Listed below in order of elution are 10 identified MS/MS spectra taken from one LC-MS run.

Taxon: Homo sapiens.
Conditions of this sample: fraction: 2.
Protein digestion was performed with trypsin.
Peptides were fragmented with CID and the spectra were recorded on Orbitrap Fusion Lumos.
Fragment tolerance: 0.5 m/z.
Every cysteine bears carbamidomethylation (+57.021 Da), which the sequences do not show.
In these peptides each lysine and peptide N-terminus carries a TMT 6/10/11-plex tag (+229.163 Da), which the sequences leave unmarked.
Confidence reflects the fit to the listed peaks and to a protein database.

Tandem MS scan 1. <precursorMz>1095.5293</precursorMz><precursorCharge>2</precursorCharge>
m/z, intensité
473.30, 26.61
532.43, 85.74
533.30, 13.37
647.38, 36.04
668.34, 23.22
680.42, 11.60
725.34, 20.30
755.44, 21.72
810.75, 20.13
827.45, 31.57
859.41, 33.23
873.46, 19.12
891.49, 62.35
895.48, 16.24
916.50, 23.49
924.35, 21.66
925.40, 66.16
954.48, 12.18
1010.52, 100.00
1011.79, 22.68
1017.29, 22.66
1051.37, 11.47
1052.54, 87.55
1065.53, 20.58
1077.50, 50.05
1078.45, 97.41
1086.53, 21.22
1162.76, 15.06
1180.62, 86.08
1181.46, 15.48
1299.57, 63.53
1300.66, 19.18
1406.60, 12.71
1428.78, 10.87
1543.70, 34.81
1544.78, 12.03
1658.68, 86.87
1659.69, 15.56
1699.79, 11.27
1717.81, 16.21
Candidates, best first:
* ENPPVEDSSDEDDKR (confident)
Theoretical neutral mass: 2189.0490 Da | Precursor error: -2.3 ppm | Share of listed intensity explained: 61% | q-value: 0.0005 | Protein: Dolichyl-diphosphooligosaccharide--protein glycosyltransferase subunit STT3B (STT3B, Q8TCJ2) | Species: Homo sapiens | Order taken from the database: P4-E6, S8-D10, K14-R15
Peak labels: b2 (473.30) | y2 (532.43) | y2 isotope (533.30) | y3 (647.38) | y12 2+ (810.75) | y13 2+ (859.41) | y5-H2O (873.46) | y5 (891.49) | b6 (895.48) | y14 2+ (916.50) | b7 (1010.52) | precursor-H2O 2+ (1086.53) | y8 (1180.62) | y8 isotope (1181.46) | b10 (1299.57) | b10 isotope (1300.66) | y10-H2O (1406.60) | b11 (1428.78) | b12 (1543.70) | b12 isotope (1544.78) | b13 (1658.68) | b13 isotope (1659.69) | y13-H2O (1699.79) | y13 (1717.81)

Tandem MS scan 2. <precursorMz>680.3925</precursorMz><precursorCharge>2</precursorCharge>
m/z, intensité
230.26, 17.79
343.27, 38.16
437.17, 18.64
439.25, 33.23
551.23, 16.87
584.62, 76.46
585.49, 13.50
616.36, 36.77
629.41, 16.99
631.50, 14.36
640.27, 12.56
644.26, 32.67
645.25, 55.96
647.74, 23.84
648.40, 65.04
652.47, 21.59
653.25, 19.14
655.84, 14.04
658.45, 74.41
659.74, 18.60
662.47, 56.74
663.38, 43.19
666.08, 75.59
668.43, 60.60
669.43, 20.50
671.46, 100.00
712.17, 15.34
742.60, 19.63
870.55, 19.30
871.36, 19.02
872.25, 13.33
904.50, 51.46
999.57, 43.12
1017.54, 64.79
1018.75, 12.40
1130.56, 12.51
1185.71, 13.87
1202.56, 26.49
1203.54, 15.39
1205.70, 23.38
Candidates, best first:
* LISQAQEVSR (confident)
Theoretical neutral mass: 1358.7721 Da | Precursor error: -1.2 ppm | Share of listed intensity explained: 19% | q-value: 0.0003 | Protein: Kinesin-like protein KIFC3 (KIFC3, Q9BVG8) | Species: Homo sapiens | Order taken from the database: S3-A5, V8-S9
Peak labels: b1 (343.27) | b5 (742.60) | b6 (870.55) | y8 (904.50) | b7 (999.57) | y9 (1017.54) | b9 (1185.71)

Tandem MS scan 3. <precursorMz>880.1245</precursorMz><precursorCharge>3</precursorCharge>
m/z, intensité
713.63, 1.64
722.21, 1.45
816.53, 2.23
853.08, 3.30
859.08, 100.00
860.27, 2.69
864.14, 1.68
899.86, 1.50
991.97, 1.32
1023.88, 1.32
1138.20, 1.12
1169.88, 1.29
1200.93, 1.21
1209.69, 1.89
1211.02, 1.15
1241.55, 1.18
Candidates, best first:
* AYETM[Oxidation]AGAGVPFSANGRPLASGIR (fairly confident)
Theoretical neutral mass: 2637.3536 Da | Precursor error: -0.7 ppm | Share of listed intensity explained: 0% | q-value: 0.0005 | Protein: Metastasis-associated protein MTA2 (MTA2, O94776) | Species: Homo sapiens | Order taken from the database: A1-R24
Peak labels: -

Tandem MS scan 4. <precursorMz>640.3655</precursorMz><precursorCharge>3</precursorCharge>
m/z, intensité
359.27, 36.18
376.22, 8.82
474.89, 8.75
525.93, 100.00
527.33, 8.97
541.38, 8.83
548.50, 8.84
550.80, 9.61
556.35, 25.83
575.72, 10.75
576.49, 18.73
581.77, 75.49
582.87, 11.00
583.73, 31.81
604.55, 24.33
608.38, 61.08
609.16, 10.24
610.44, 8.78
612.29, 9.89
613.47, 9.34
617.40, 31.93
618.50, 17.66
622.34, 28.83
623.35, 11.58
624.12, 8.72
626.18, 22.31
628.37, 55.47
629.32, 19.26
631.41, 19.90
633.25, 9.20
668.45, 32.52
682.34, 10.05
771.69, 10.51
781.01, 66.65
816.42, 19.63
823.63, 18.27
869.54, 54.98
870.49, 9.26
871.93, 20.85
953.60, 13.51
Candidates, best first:
* NVIPDTPPSTPLVPSR (fairly confident)
Theoretical neutral mass: 1918.0727 Da | Precursor error: +1.0 ppm | Share of listed intensity explained: 41% | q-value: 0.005 | Protein: A-kinase anchor protein 11 (AKAP11, Q9UKA4) | Species: Homo sapiens | Order taken from the database: N1-I3, P4-D5, P8-T10, P11-V13, P14-R16
Peak labels: y3 (359.27) | y10 2+ (525.93) | b3 (556.35) | y11 2+ (576.49) | b10-H2O 2+ (617.40) | y6 (668.45) | y13 2+ (682.34) | b13 2+ (781.01) | b6 (869.54) | b6 isotope (870.49) | y9 (953.60)

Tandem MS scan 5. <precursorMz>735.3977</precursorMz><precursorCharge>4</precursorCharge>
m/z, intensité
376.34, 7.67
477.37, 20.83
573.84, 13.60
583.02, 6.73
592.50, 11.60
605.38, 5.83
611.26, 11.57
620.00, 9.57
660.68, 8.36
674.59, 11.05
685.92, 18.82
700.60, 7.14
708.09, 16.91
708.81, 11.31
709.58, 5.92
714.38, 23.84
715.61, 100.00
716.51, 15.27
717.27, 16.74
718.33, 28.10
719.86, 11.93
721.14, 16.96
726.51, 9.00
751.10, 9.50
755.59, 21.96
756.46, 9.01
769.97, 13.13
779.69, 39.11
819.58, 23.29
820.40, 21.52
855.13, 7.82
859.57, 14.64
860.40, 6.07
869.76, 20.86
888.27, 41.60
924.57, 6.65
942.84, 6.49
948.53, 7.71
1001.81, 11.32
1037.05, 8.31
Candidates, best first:
* VLYLDDSEGCGAPELDKEIK (fairly confident)
Theoretical neutral mass: 2937.5614 Da | Precursor error: +0.1 ppm | Share of listed intensity explained: 48% | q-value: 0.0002 | Protein: Protein Tob2 (TOB2, Q14106) | Species: Homo sapiens | Order taken from the database: V1-Y3, S7-E8, G9-C10, P13-I19
Peak labels: y1 (376.34) | b8 2+ (583.02) | y12 3+ (592.50) | b3 (605.38) | b4-H2O (700.60) | y8 2+ (715.61) | b4 (718.33) | b11 2+ (719.86) | y9 2+ (751.10) | b12 2+ (755.59) | y10 2+ (779.69) | y11 2+ or b14-H2O 2+ (859.57) | y12 2+ (888.27) | b6 (948.53)

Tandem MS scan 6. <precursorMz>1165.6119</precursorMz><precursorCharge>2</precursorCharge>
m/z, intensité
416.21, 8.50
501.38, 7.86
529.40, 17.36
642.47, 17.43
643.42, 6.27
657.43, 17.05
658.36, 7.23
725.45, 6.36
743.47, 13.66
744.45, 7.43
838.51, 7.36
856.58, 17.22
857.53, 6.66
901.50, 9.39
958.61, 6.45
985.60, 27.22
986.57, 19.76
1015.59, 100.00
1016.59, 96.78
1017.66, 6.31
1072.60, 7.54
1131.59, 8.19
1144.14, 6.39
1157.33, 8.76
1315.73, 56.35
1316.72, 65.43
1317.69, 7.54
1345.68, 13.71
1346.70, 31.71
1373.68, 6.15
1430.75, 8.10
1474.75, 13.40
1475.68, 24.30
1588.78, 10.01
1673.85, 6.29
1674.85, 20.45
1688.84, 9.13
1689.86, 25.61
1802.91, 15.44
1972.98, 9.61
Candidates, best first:
* EGIITIESQDGGPFPQLGSR (confident)
Theoretical neutral mass: 2329.2117 Da | Precursor error: -1.0 ppm | Share of listed intensity explained: 51% | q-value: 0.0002 | Protein: Integrin beta-4 (ITGB4, P16144) | Species: Homo sapiens | Order taken from the database: E1-G2, Q9-D10, P13-F14, P15-R20
Peak labels: b2 (416.21) | a3 (501.38) | b3 (529.40) | b4 (642.47) | b4 isotope (643.42) | y6 (657.43) | y6 isotope (658.36) | b5-H2O (725.45) | b5 (743.47) | b5 isotope (744.45) | b6-H2O (838.51) | b6 (856.58) | b6 isotope (857.53) | y8 (901.50) | y9 (958.61) | b7 (985.60) | y10 (1015.59) | b8 (1072.60) | b10 (1315.73) | y13 (1345.68) | y14 (1474.75) | b14 (1673.85) | y16 (1688.84)

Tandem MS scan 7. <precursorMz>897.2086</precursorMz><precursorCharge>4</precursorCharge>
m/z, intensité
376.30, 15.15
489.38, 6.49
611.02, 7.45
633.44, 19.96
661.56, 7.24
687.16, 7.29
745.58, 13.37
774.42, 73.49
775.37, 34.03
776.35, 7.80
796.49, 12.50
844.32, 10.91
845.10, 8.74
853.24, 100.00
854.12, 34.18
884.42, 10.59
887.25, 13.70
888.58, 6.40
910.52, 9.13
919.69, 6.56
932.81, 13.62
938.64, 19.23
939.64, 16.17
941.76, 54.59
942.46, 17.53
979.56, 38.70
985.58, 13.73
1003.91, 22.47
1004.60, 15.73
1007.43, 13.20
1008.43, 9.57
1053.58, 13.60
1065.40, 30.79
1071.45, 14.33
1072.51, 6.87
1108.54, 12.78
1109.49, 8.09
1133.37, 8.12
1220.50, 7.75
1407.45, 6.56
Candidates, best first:
* SAGETVPEGYTCVEATPSALQANLNYGSLK (fairly confident)
Theoretical neutral mass: 3584.8074 Da | Precursor error: -0.6 ppm | Share of listed intensity explained: 51% | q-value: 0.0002 | Protein: DENN domain-containing protein 4C (DENND4C, Q5VZ89) | Species: Homo sapiens | Order taken from the database: S1-V6, P7-Y10, C12-V13, E14-T16, P17-L24, G27-S28
Peak labels: y1 (376.30) | y2 (489.38) | b10 2+ (611.02) | y4 (633.44) | b11 2+ (661.56) | b6 (774.42) | b6 isotope (775.37) | y5 (796.49) | y14 2+ (853.24) | y6 (910.52) | b16 2+ (941.76) | y17 2+ (1003.91) | y19 2+ (1133.37) | b10 (1220.50)

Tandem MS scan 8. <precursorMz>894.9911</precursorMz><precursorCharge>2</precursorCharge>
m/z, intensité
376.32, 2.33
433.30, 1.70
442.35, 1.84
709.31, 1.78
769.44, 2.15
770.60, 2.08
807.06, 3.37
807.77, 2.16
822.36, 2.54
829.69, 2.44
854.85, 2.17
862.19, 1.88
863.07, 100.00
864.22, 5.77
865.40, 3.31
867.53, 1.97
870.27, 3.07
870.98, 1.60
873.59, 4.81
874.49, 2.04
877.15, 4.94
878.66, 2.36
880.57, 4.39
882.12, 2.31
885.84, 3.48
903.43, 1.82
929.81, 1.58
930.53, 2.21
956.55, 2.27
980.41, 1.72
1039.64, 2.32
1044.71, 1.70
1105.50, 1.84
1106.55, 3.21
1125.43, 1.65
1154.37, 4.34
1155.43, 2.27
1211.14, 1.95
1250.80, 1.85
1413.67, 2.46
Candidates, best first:
* VLQEAWM[Oxidation]FYK (fairly confident)
Theoretical neutral mass: 1787.9686 Da | Precursor error: -0.5 ppm | Share of listed intensity explained: 4% | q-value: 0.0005 | Protein: Intermediate conductance calcium-activated potassium channel protein 4 (KCNN4, O15554) | Species: Homo sapiens | Order taken from the database: V1-L2, Q3-W6, M7-Y9
Peak labels: y1 (376.32) | b2 (442.35) | b6 (956.55) | b9 (1413.67)

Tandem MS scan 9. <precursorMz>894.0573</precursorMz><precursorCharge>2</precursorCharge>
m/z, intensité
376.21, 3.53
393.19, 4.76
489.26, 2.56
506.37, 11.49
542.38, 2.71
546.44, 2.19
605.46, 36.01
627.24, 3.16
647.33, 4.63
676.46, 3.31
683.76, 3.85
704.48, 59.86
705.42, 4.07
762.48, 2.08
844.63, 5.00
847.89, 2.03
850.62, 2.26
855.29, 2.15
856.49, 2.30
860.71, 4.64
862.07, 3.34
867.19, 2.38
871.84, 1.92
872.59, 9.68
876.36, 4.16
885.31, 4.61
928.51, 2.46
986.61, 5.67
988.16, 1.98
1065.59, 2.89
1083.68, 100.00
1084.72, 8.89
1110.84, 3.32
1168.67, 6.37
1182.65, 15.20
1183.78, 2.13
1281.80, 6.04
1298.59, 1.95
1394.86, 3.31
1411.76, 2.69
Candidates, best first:
* YLVVPPLETGLK (confident)
Theoretical neutral mass: 1786.1010 Da | Precursor error: -0.5 ppm | Share of listed intensity explained: 82% | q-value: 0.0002 | Protein: Fanconi anemia group B protein (FANCB, Q8NB91) | Species: Homo sapiens | Order taken from the database: P6-E8, G10-L11
Peak labels: y1 (376.21) | b1 (393.19) | b2 (506.37) | y8 2+ (542.38) | y3 (546.44) | b3 (605.46) | y4 (647.33) | a4 (676.46) | b4 (704.48) | b4 isotope (705.42) | y6-NH3 (872.59) | y7 (986.61) | y8-H2O (1065.59) | y8 (1083.68) | y8 isotope (1084.72) | y9 (1182.65) | y9 isotope (1183.78) | y10 (1281.80) | y11 (1394.86) | b11 (1411.76)

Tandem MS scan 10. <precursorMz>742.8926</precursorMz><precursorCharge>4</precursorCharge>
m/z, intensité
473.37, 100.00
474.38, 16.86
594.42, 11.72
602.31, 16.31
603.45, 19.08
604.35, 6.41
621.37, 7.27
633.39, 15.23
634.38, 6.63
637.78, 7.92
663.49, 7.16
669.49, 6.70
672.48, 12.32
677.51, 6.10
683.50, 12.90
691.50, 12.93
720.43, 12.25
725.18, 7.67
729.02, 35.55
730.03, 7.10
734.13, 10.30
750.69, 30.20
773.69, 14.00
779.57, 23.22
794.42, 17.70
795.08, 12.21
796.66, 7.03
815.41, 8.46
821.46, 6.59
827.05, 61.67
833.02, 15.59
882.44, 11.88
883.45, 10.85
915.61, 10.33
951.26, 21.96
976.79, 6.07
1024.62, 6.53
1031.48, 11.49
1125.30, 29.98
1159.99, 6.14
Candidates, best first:
* LINLPEDYSSLINQASNFSCPK (fairly confident)
Theoretical neutral mass: 2967.5418 Da | Precursor error: -0.2 ppm | Share of listed intensity explained: 47% | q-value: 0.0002 | Protein: E3 ubiquitin-protein ligase UBR2 (UBR2, Q8IWV8) | Species: Homo sapiens | Order taken from the database: L1-L4, P5-D7, Y8-I12, N13-Q14, S16-F18, P21-K22
Peak labels: y2 (473.37) | y2 isotope (474.38) | y3 (633.39) | b4 (683.50) | y10 2+ (691.50) | y4 (720.43) | b11-H2O 2+ (729.02) | b12 2+ (794.42) | y14-H2O 2+ (882.44) | b14 2+ (915.61) | b15 2+ (951.26) | b7 (1024.62) | b18 2+ (1125.30)